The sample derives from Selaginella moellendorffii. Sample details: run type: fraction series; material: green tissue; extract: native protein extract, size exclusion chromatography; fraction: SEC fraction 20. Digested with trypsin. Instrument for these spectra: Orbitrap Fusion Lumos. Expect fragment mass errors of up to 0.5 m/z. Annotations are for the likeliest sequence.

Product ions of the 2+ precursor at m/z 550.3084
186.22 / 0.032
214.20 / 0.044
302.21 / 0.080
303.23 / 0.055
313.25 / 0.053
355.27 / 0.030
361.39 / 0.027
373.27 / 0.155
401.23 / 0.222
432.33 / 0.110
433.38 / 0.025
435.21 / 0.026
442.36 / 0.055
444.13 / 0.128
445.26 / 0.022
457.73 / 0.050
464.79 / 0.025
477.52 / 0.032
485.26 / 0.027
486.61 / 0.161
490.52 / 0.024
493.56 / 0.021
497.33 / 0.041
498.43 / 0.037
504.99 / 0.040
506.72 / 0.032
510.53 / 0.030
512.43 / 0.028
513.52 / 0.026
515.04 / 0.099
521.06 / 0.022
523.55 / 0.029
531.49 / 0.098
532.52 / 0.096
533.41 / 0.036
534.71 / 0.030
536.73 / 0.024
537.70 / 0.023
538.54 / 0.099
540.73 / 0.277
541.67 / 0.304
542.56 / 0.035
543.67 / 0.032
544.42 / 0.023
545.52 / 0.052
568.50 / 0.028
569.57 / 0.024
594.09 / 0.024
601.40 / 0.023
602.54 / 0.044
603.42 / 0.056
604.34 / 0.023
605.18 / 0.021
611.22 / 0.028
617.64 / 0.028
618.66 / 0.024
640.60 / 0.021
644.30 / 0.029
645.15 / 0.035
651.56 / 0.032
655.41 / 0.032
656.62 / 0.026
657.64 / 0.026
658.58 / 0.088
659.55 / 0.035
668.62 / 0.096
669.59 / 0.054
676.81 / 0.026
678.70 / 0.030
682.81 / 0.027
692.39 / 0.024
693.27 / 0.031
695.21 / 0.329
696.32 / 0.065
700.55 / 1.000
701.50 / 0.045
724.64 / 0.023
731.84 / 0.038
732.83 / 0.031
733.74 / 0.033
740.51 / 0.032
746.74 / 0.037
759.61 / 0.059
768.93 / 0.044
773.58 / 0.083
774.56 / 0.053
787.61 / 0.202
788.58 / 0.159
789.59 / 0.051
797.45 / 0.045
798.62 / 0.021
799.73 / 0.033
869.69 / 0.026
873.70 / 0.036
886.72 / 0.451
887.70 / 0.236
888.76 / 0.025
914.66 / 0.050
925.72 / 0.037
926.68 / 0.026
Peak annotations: 432.33 -> y3 | 545.52 -> y4 | 658.58 -> y5 | 787.61 -> y6 | 886.72 -> y7 | 444.13 -> y7^2 | 214.20 -> b2 | 313.25 -> b3 | 442.36 -> b4 | 668.62 -> b6 | 925.72 -> b8 | 538.54 -> b5-NH3 | 651.56 -> b6-NH3 | 541.67 -> precursor-H2O^2 | 433.38 -> y3 isotope | 659.55 -> y5 isotope | 669.59 -> b6 isotope | 887.70 -> y7 isotope | 926.68 -> b8 isotope
Top candidate: NVVEILEQR (very high, 99%)
Chemical formula: C47H82N14O16; Precursor mass error: -1.0 ppm; Cleavages seen: 6 of 8; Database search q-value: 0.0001; Residues whose order the peaks leave open: N1-V2, E7-Q8